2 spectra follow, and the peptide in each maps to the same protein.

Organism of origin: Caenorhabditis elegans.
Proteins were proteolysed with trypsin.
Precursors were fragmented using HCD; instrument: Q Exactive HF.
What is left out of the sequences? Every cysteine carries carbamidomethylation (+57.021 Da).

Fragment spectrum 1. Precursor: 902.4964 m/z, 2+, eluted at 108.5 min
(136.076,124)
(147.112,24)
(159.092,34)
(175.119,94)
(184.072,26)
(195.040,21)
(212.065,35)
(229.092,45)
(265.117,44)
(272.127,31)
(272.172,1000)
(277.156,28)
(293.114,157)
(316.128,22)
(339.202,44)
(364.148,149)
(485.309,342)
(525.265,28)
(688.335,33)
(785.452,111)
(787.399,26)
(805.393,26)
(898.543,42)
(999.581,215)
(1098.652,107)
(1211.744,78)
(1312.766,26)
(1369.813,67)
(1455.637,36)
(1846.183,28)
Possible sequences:
1. YEAAGTLVTLSNVPAAVK, 0.99
Peak assignments: imm(Y) = 136.08; y1 = 147.11; a2 = 265.12; internal EAA = 272.13; b2 = 293.11; internal VPAA = 339.20; b3 = 364.15; y5 = 485.31; b7-H2O = 688.34; y8 = 785.45; b8-H2O = 787.40; b8 = 805.39; y9 = 898.54; y10 = 999.58; y11 = 1098.65; y12 = 1211.74; y13 = 1312.77; y14 = 1369.81

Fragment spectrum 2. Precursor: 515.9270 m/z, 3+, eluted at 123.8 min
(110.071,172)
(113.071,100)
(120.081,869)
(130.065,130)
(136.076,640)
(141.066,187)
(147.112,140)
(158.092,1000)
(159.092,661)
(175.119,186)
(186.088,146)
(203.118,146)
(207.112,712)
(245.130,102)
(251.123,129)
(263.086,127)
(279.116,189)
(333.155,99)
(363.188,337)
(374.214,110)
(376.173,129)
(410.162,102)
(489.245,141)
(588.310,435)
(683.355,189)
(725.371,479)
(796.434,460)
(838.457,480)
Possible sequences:
1. NAFMMLLHVDQAR, 0.99
Peak assignments: imm(H) = 110.07; imm(F) = 120.08; a2 = 158.09; y1 = 175.12; b2 = 186.09; internal ML = 245.13; internal FM-CO = 251.12; internal MM = 263.09; internal FM = 279.12; b3 = 333.16; y6 2+ = 363.19; y3 = 374.21; internal MML = 376.17; y4 = 489.25; y5 = 588.31; y6 = 725.37; y7 = 838.46

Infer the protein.
Coatomer subunit beta (copb-1, Q9TYL9).

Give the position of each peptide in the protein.
NAFMMLLHVDQAR (193-205), YEAAGTLVTLSNVPAAVK (263-280).

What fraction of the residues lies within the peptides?
3% of the sequence (31 out of 971 residues).